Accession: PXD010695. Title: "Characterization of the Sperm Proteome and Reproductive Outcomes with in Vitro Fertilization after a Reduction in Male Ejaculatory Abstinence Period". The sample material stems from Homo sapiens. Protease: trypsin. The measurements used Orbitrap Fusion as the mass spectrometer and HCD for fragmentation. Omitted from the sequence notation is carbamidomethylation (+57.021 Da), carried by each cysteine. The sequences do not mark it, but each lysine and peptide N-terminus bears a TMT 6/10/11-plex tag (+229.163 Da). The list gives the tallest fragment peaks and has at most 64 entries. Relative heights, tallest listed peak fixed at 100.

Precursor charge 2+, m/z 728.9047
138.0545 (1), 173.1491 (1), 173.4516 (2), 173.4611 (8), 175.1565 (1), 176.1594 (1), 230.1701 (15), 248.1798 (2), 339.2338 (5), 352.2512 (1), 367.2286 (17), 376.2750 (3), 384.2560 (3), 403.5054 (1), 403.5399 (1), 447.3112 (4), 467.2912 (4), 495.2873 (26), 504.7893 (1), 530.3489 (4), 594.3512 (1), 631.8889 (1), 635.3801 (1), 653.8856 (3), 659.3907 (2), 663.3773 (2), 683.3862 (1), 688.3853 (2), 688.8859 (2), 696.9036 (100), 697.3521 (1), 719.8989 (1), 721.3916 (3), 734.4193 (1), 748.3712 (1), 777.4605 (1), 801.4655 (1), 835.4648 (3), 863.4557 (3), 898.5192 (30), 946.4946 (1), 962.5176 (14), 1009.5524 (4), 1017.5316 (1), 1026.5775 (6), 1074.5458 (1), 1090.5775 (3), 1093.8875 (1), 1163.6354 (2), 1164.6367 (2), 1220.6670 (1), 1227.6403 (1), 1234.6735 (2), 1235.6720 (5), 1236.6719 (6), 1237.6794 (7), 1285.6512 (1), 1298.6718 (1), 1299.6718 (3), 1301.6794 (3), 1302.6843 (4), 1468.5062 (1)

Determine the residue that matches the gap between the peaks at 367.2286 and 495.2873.
Spacing 128.0587 -> glutamine (Q), residue mass 128.0586.

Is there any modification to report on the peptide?
Yes (oxidation on M7).

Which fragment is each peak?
[(230.1701, "cleaved tag"), (339.2338, "a1"), (367.2286, "b1"), (376.2750, "y1"), (447.3112, "y2"), (467.2912, "a2"), (495.2873, "b2"), (530.3489, "y3-CH4SO"), (594.3512, "y3"), (635.3801, "a4"), (659.3907, "y4-CH4SO"), (663.3773, "b4"), (696.9036, "precursor-CH4SO²⁺"), (719.8989, "precursor-H2O²⁺"), (734.4193, "b5"), (801.4655, "y6-CH4SO"), (835.4648, "a6"), (863.4557, "b6"), (898.5192, "y7-CH4SO"), (946.4946, "b7-CH4SO"), (962.5176, "y7"), (1017.5316, "b8-CH4SO"), (1026.5775, "y8-CH4SO"), (1090.5775, "y8")]

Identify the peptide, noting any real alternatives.
HQPAAEM[Oxidation]AK
Estimated confidence: secure
Lower-ranked matches: none found